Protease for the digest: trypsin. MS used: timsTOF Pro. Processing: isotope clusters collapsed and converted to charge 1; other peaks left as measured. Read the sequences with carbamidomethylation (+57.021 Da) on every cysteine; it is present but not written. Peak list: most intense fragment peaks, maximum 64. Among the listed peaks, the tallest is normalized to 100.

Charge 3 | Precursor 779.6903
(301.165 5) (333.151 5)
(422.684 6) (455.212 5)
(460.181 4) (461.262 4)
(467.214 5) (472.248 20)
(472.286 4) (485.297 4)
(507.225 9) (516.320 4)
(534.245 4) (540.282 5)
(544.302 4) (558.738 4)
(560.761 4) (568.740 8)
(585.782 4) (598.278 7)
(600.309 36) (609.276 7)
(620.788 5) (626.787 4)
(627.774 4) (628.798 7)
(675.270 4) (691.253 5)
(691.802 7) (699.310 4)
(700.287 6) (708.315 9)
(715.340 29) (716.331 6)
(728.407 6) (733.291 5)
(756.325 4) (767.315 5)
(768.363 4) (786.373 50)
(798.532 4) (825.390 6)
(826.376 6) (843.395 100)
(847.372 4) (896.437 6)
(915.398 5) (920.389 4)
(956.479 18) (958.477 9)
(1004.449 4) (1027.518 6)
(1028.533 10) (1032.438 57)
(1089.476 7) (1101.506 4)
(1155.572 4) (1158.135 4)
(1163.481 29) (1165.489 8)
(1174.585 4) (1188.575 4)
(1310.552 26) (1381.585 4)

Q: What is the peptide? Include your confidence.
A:
- MGHLTCFAGGMFALGADGAPEAR	confident

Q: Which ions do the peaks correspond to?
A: 472.248 y4, 600.309 y6, 715.340 y7, 786.373 y8, 843.395 y9, 956.479 y10, 1027.518 y11, 1174.585 y12, 700.287 b6, 1032.438 b10, 1163.481 b11, 1310.552 b12, 1381.585 b13, 768.363 y8-H2O, 825.390 y9-H2O, 826.376 y9-NH3, 1004.449 a10

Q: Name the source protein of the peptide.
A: Mannosyl-oligosaccharide 1,2-alpha-mannosidase IA (Man1a1, P45700), residues 473 to 495; the same sequence is also encoded elsewhere (other genes: 1).